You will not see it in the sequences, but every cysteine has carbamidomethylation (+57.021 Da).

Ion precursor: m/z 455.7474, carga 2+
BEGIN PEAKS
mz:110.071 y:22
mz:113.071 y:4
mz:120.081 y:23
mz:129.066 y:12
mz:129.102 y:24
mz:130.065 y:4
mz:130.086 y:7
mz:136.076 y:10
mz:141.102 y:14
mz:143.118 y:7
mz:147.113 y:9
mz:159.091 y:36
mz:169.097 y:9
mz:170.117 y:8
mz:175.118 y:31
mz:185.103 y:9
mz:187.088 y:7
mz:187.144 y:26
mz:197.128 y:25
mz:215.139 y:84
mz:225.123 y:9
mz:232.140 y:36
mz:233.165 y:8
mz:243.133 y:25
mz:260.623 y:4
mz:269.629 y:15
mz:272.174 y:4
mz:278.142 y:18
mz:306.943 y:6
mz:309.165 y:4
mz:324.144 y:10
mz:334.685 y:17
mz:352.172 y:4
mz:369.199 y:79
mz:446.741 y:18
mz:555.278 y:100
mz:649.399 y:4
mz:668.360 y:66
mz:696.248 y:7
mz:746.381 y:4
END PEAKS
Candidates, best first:
- EIIWHGR	almost certain
Modified residues: none
Theoretical neutral mass: 909.4821 Da
Precursor error: -2.0 ppm
Taxon: Homo sapiens
Residues whose order the peaks leave open: E1-I2
Peaks accounted for: 555.278 y4; 215.139 a2; 369.199 y3; 668.360 y5; 232.140 y2; 159.091 immonium W; 175.118 y1; 243.133 b2; 110.071 immonium H; 278.142 y4²⁺; 446.741 p-H2O²⁺; 334.685 y5²⁺; 269.629 y4-NH3²⁺; 324.144 WH internal; 225.123 b2-H2O; 352.172 y3-NH3

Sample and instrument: The sample was prepared from Homo sapiens. The protease used was trypsin. Fragmented using HCD.